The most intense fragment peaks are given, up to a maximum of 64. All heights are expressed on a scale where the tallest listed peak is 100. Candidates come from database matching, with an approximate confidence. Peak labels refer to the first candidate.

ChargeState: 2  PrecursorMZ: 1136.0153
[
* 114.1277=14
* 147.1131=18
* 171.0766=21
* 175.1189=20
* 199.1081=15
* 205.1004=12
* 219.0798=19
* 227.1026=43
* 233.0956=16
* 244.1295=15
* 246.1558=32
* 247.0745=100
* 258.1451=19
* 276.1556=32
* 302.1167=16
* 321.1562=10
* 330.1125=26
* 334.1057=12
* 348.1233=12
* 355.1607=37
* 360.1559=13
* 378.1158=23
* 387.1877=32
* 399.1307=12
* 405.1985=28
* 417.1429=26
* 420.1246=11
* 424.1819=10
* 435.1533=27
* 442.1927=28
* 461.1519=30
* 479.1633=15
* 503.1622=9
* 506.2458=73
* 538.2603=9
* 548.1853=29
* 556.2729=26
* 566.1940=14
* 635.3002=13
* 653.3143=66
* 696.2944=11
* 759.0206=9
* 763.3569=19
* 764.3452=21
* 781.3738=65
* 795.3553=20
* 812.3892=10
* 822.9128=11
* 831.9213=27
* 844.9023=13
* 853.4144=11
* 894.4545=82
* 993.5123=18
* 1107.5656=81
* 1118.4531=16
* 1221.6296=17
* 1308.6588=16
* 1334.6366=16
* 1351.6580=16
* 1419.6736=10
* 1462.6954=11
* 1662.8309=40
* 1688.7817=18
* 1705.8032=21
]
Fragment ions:
147.1131  y1
199.1081  internal PE-CO
205.1004  internal MT-CO
219.0798  a2
227.1026  internal PE
233.0956  internal MT
247.0745  b2
258.1451  y2-H2O
276.1556  y2
330.1125  internal DMT-H2O
348.1233  internal DMT
355.1607  internal PEQ
378.1158  b3
387.1877  y3-H2O
405.1985  y3
435.1533  internal DMTS
442.1927  internal SPEQ
461.1519  b4-H2O
479.1633  b4
506.2458  y4
548.1853  b5-H2O
566.1940  b5
635.3002  y5-H2O
653.3143  y5
763.3569  y6-H2O
764.3452  y6-NH3
781.3738  y6
844.9023  y14-NH3++
894.4545  y7
1107.5656  y9
Proposed peptide: MDMTSPEQSR[+0.9840]NVLQFTEEK [95%]
Elemental formula: C94H151N25O36S2
Precursor error: -1.5 ppm
Protein match: Chromosome alignment-maintaining phosphoprotein 1 (CHAMP1, Q96JM3)
Species: Homo sapiens

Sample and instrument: The sample comes from Homo sapiens. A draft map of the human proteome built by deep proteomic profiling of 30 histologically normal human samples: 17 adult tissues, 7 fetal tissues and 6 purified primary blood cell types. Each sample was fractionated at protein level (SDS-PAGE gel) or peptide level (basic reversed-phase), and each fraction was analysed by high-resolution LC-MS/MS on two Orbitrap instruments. Enzymatic digestion was performed using trypsin. The fragmentation method was HCD.